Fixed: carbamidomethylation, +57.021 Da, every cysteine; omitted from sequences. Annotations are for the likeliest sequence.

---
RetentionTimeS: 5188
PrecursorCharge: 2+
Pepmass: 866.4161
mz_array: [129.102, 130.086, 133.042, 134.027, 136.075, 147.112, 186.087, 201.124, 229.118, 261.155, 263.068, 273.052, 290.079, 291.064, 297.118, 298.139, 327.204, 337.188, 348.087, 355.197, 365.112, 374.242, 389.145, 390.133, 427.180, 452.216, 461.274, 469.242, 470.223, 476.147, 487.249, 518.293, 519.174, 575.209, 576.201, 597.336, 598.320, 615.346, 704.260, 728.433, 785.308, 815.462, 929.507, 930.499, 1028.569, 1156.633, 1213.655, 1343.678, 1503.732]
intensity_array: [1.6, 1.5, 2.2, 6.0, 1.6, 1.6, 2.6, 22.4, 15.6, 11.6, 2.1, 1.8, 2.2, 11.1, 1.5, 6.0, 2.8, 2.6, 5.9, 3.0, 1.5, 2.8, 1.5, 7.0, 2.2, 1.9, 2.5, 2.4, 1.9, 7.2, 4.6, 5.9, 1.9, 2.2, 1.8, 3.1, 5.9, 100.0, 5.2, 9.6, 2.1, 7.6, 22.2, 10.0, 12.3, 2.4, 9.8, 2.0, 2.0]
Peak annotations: -
Candidates, best first: none found

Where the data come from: Cleavage enzyme: trypsin. The measurements were made on Q Exactive Plus.